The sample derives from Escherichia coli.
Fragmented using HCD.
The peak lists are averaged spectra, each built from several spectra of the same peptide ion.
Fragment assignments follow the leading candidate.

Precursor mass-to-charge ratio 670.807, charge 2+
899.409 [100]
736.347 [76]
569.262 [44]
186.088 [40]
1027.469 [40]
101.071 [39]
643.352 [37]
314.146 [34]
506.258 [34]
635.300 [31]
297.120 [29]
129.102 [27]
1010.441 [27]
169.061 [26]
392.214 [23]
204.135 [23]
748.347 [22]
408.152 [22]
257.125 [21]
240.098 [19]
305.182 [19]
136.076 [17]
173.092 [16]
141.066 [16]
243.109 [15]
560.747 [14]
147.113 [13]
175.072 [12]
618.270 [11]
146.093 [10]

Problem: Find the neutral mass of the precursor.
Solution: It comes to 1339.599 Da, via (m/z − 1.00728) × 2.

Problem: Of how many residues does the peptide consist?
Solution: It has 12 residues.

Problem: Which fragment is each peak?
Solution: 101.07 -> immonium Q, 129.10 -> y1-H2O+, 136.08 -> immonium Y, 147.11 -> y1+, 169.06 -> b2-NH3+, 186.09 -> b2+, 204.14 -> y2+, 243.11 -> internal NQ, 257.13 -> internal QQ, 297.12 -> b3-NH3+, 305.18 -> y3+, 314.15 -> b3+, 392.21 -> y4+, 506.26 -> y5+, 569.26 -> y10-H2O++, 618.27 -> y6-NH3+, 635.30 -> y6+, 736.35 -> y7+, 899.41 -> y8+, 1010.44 -> y9-NH3+, 1027.47 -> y9+

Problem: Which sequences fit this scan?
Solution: ANQQYTENSTGK
Probability: 99%
Could also be: none

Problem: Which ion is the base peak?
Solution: That's y8+ at m/z 899.409, in other words the last 8 residues (YTENSTGK), charge 1+.

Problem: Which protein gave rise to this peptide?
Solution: Putative uncharacterized protein YdfE (ydfE, Q47138), residues 220 to 231.

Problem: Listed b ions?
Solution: b2 and b3.

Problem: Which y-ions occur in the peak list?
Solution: y1, y2, y3, y4, y5, y6, y7, y8 and y9.